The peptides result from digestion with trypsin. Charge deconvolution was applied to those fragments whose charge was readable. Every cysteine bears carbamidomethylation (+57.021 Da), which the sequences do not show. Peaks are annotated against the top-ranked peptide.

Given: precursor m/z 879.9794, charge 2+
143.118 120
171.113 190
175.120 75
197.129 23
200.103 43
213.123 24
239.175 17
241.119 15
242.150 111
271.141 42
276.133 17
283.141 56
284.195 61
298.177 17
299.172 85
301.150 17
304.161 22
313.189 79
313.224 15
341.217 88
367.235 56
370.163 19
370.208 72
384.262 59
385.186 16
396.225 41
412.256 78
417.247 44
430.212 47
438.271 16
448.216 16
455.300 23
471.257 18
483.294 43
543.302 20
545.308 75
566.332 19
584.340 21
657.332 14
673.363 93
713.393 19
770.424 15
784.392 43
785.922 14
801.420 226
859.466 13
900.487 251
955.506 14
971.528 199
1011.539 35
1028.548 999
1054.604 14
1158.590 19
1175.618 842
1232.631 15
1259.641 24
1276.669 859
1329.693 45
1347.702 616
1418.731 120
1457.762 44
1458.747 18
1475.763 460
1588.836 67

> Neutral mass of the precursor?
Neutral mass = 2 × (m/z − 1.00728) = 1757.944 Da.

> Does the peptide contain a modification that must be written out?
None.

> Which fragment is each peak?
a2+ at 143.118, b2+ at 171.113, y1+ at 175.120, int GAA at 200.103, int QL at 242.150, int FGA at 276.133, b3+ at 284.195, int AVQ at 299.172, int GAAT at 301.150, y2+ at 304.161, int IGAA at 313.189, a4+ at 313.224, b4+ at 341.217, int QQL at 370.208, a5+ at 384.262, int QQQ at 385.186, b5+ at 412.256, y3+ at 417.247, a6+ at 455.300, b6+ at 483.294, y4+ at 545.308, b7-H2O+ at 566.332, b7+ at 584.340, y5+ at 673.363, b8-H2O+ at 713.393, b9-H2O+ at 770.424, y6-NH3+ at 784.392, y15-H2O++ at 785.922, y6+ at 801.420, b10+ at 859.466, y7+ at 900.487, y8+ at 971.528, y9+ at 1028.548, y10-NH3+ at 1158.590, y10+ at 1175.618, y11-NH3+ at 1259.641, y11+ at 1276.669, y12-H2O+ at 1329.693, y12+ at 1347.702, y13+ at 1418.731, y14-H2O+ at 1457.762, y14-NH3+ at 1458.747, y14+ at 1475.763, y15+ at 1588.836

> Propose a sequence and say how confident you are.
AVIGAATFGAVQQQLER (0.99)

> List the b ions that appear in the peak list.
b2, b3, b4, b5, b6, b7 and b10.

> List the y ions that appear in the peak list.
y1, y2, y3, y4, y5, y6, y7, y8, y9, y10, y11, y12, y13, y14 and y15.